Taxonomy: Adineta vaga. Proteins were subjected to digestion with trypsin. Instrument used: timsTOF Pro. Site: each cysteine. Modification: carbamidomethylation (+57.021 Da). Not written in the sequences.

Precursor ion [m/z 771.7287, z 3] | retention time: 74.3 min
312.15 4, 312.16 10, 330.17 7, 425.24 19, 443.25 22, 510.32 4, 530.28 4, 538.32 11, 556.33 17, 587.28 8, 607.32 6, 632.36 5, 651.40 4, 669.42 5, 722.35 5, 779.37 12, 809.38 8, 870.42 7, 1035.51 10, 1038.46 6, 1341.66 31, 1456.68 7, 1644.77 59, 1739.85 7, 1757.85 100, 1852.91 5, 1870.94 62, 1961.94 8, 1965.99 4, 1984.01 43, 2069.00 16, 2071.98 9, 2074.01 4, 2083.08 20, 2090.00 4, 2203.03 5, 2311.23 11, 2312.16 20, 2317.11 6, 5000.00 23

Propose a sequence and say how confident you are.
ETVLILSTDPAHNISDAFNQK, 0.99

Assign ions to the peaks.
312.16	b(3)-18
330.17	b(3)
425.24	b(4)-18
443.25	b(4)
538.32	b(5)-18
556.33	b(5)
587.28	y(10)^2+
607.32	y(5)
651.40	b(6)-18
669.42	b(6)
722.35	y(6)
779.37	y(14)^2+
809.38	y(7)
870.42	y(16)-18^2+
1341.66	y(12)
1456.68	y(13)
1644.77	y(15)
1739.85	y(16)-18
1757.85	y(16)
1852.91	y(17)-18
1870.94	y(17)
1965.99	y(18)-18
1984.01	y(18)
2083.08	y(19)

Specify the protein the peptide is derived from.
ATPase ASNA1 homolog (EDS130_LOCUS40374, A0A815QNH3, Adineta ricciae), residues 54 to 74 (not unique: other genes encoding it, 5).